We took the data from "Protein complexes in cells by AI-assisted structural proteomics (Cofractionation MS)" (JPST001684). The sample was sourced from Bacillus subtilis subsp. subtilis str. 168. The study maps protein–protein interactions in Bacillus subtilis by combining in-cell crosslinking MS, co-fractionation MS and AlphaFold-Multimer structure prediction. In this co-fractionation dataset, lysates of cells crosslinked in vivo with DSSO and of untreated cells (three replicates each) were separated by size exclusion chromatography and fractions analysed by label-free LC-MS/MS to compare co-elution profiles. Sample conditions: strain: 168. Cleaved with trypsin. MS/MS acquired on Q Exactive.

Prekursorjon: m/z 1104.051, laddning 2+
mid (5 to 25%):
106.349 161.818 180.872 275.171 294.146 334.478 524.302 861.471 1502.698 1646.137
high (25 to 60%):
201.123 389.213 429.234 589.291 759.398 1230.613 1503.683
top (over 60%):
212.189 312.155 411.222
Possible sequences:
#1 EVTVLYGSQTGNAQGLAENAGK - probable
Modified residues: none; Elemental formula: C93H151N27O35; Calculated monoisotopic mass: 2206.0866 Da; Share of listed intensity explained: 63%; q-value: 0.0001; Residues whose order the peaks leave open: E1-V4, L5-Q9, T10-Q14, G15-L16, A17-E18, A20-K22
Assigned peaks:
ion	m/z
a2	201.123
y3	275.171
b3-H2O	312.155
y4	389.213
b4-H2O	411.222
b4	429.234
b5-H2O	524.302
y6	589.291
y8	759.398
y13	1230.613